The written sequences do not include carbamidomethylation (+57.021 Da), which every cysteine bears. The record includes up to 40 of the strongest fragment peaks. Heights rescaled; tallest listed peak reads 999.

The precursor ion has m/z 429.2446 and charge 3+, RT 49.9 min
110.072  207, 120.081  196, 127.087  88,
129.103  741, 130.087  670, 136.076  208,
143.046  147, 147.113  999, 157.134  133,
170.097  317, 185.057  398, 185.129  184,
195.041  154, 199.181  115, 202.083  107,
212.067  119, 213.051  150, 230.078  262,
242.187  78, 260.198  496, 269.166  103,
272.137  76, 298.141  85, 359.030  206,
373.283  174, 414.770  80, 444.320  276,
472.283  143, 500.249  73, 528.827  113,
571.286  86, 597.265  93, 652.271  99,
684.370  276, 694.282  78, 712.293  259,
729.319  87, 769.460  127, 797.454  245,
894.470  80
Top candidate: DNLDRDIALLK
Posterior probability: 99%
Monoisotopic mass: 1284.7038 Da
Matched intensity: 62%
Bonds covered: 8 of 10
Protein: Prothrombin (F2, F7BFJ1)
Protein positions: 457-467
Observed mass: 1284.712 Da
Residues whose order the peaks leave open: D1-N2, R5-D6
Peaks accounted for:
129.103	y1-18
130.087	y1-17
147.113	y1
157.134	internal-IA-28
185.129	internal-IA
202.083	a2
212.067	b2-18
213.051	b2-17
230.078	b2
242.187	y2-18
260.198	y2
272.137	internal-DR
373.283	y3
414.770	y7^2+
444.320	y4
472.283	y8^2+
500.249	internal-LDRD
528.827	y9^2+
597.265	b5-17
712.293	b6-17
729.319	b6

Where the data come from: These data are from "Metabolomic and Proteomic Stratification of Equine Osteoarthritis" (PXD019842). Taxon: Equus caballus. The sample: material: synovial fluid; extract: ProteoMiner depleted. The protease used was trypsin. Analysis was carried out on Q Exactive.